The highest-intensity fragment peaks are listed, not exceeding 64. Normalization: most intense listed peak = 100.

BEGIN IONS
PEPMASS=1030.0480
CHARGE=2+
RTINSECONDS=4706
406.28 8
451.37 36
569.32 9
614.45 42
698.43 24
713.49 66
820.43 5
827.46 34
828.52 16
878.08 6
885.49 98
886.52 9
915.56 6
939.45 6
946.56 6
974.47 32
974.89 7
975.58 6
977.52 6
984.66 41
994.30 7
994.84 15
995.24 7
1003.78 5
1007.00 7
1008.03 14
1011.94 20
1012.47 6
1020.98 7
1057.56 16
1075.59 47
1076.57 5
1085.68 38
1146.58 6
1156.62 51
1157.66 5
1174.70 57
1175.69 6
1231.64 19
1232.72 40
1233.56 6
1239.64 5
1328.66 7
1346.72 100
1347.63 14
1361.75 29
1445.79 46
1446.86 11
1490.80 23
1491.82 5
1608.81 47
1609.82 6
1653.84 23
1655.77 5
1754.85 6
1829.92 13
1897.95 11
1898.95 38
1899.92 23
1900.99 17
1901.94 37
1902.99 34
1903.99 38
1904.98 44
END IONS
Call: [+304.2071]-TYEEFTVGDVYK[+304.2071]
Chance of being right: 99%
Modified residues: a TMTpro tag on the N-terminus and a TMTpro tag on K12 | Formula: C83[13C]14H145N15[15N]4O29 | Theoretical neutral mass: 2058.0807 Da | Precursor mass error: +0.4 ppm | Explained intensity: 72% | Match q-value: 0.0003 | Taxon: Streptomyces formicae | Neutral mass: 2058.081 Da | Order not fixed by the main ion series: none
Assignments:
1346.72	b9
885.49	y5
713.49	y3
1174.70	b7
1156.62	b7-H2O
1608.81	b11
1075.59	b6
1445.79	b10
614.45	y2
984.66	y6
1232.72	y8
1085.68	y7
451.37	y1
827.46	b4
974.47	b5
1361.75	y9
698.43	b3
1653.84	y11
1490.80	y10
1231.64	b8
828.52	y4
1057.56	b6-H2O
1347.63	b9+i
1446.86	b10+i
569.32	b2
886.52	y5+i
406.28	b1
1328.66	b9-H2O
1175.69	b7+i
946.56	a5
1146.58	a7
1233.56	y8+i
1609.82	b11+i
1076.57	b6+i
1491.82	y10+i

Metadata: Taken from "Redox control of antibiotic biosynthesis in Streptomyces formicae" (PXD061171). The sample material stems from Streptomyces formicae. Sample details: material: whole-cell biomass; medium: SFM agar; time: 5 days growth. Cleaved with trypsin. Instrument used: Orbitrap Eclipse. Fragmentation used: CID. MS2 resolution: low (0.5 m/z tolerance).